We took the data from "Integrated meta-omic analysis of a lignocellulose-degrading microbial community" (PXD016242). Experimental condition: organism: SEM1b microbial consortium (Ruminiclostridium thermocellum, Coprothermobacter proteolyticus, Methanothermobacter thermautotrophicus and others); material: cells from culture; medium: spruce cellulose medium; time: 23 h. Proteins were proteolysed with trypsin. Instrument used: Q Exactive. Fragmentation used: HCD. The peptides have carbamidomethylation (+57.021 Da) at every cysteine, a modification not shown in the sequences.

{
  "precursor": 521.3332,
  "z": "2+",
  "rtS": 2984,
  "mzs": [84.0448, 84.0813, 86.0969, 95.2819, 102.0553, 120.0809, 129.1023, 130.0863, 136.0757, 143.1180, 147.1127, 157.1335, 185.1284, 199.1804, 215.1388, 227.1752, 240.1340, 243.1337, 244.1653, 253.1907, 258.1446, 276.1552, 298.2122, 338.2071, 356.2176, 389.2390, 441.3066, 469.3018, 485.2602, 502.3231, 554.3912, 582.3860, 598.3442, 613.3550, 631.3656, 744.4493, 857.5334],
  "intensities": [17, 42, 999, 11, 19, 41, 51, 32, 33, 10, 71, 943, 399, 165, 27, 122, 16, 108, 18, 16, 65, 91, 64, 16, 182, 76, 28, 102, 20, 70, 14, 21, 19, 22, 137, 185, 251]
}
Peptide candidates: {"AILLELIEK": 0.99}
Calculated monoisotopic mass: 1040.6481 Da; Cleavages seen: 7 of 8; Protein: RNA polymerase sigma factor SigA (sigA, A3DDV0); Precursor neutral mass: 1040.652 Da; Order not shown by the fragments: A1-I2
Fragment assignments: imm(L/I) (86.0969), a2 (157.1335), b2 (185.1284), y7 (857.5334), y6 (744.4493), internal-LLE (356.2176), internal-IL-CO (199.1804), y5 (631.3656), internal-IL (227.1752), internal-LE (243.1337), internal-ILLE (469.3018), y2 (276.1552), y3 (389.2390), y1 (147.1127), y4 (502.3231), y2-H2O (258.1446), b3 (298.2122), y1-H2O (129.1023), imm(K-NH3) (84.0813), y1-NH3 (130.0863), internal-LE-CO (215.1388), y5-H2O (613.3550), internal-ELIE (485.2602), imm(E) (102.0553), imm(E-H2O) (84.0448), internal-LLE-H2O (338.2071)